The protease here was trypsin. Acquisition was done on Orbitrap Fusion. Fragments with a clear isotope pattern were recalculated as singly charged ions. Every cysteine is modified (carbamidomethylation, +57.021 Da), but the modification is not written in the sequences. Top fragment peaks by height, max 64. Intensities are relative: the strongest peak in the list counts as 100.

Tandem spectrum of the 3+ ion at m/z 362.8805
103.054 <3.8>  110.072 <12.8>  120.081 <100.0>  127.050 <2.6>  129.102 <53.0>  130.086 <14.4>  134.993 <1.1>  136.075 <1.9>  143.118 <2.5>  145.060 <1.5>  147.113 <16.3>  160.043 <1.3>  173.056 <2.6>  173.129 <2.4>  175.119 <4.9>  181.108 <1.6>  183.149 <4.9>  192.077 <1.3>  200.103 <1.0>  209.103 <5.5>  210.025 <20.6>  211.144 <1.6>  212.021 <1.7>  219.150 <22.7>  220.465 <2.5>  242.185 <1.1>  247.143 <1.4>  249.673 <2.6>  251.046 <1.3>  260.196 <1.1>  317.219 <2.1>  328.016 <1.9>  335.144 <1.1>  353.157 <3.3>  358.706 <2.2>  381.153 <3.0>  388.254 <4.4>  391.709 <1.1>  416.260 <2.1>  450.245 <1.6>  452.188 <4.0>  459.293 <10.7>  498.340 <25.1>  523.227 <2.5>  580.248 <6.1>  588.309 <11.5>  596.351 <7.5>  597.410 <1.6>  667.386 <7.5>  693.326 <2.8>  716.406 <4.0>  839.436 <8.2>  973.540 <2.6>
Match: LSGLKGDQLR (prob. 90%)
Calculated monoisotopic mass: 1085.6193 Da; Explained intensity: 8%; Bond coverage: 5 of 9; Precursor neutral mass: 1085.620 Da
Marked peaks:
- 173.129: a2+
- 175.119: y1+
- 358.706: y6++
- 391.709: b8-NH3++
- 416.260: y3+
- 588.309: y5+
- 716.406: y6+
- 973.540: y9+